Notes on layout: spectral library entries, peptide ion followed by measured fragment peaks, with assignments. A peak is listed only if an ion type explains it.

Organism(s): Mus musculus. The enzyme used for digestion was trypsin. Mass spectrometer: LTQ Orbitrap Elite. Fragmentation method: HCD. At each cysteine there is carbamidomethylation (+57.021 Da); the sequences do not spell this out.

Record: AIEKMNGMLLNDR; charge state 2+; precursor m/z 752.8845
157.13; 83% = a2
158.09; 9% = y1-NH3
175.12; 86% = y1
185.13; 32% = b2
240.14; 82% = int EK-H2O
243.14; 11% = int IE
258.15; 25% = int EK
371.18; 9% = int EKM-H2O
389.19; 9% = int EKM
404.19; 14% = y3
517.28; 16% = y4
573.31; 22% = b5
596.31; 25% = y10^2+
630.36; 22% = y5
652.32; 16% = y11-NH3^2+
660.82; 17% = y11^2+
744.39; 28% = b7
818.43; 46% = y7
932.47; 87% = y8
1046.50; 14% = y9-NH3
1063.51; 100% = y9
1191.61; 24% = y10
1320.65; 18% = y11
1321.66; 20% = y11 isotope
Reliability: 99%

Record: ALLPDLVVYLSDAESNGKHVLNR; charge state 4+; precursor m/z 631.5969
136.08; 50% = imm(Y)
157.13; 69% = a2
173.13; 11% = int LS-CO
175.12; 15% = y1
185.13; 85% = b2
201.12; 19% = int LS
213.09; 28% = int PD
298.21; 22% = b3
326.17; 50% = int LPD
425.24; 42% = int PDLV
512.79; 11% = y9^2+
568.30; 10% = y10-H2O^2+
577.31; 12% = y10^2+
612.83; 25% = y11^2+
613.33; 26% = y11^2+ isotope
638.38; 18% = y5
670.34; 41% = y12^2+
687.37; 14% = int PDLVVY
704.85; 11% = y13-H2O^2+
713.86; 100% = y13^2+
742.72; 58% = y20^3+
770.40; 57% = y14^2+
780.41; 26% = y21^3+
843.42; 12% = y15-NH3^2+
851.93; 75% = y15^2+
901.46; 82% = y16^2+
951.00; 21% = y17^2+
1007.54; 16% = y18^2+
Reliability: 99%

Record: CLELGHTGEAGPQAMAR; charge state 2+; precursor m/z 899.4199
133.04; 8% = a1
167.09; 7% = int GH-CO
175.12; 34% = y1
195.09; 9% = int GH
246.13; 75% = a2
246.15; 11% = y2
274.12; 50% = b2
296.13; 8% = int GHT
308.17; 9% = int LGH
360.17; 8% = y3-NH3
385.15; 10% = b3-H2O
403.16; 94% = b3
448.23; 11% = y4
604.28; 15% = y12-H2O^2+
604.78; 20% = y12-NH3^2+
613.29; 25% = y12^2+
632.79; 8% = y13-H2O^2+
641.81; 18% = y13^2+
673.34; 21% = y6
682.34; 26% = a6
689.34; 18% = y14-H2O^2+
689.83; 9% = y14-NH3^2+
698.34; 20% = y14^2+
710.33; 28% = b6
730.37; 43% = y7
754.35; 11% = y15-NH3^2+
762.86; 10% = y15^2+
793.35; 9% = b7-H2O
801.40; 55% = y8
811.37; 21% = b7
868.39; 11% = b8
890.42; 24% = prec-H2O^2+
890.91; 51% = prec-NH3^2+
987.46; 90% = y10
1088.51; 100% = y11
1207.57; 11% = y12-H2O
1225.57; 29% = y12
1264.59; 9% = y13-H2O
1282.59; 90% = y13
1395.66; 19% = y14
1524.71; 16% = y15
Reliability: 99%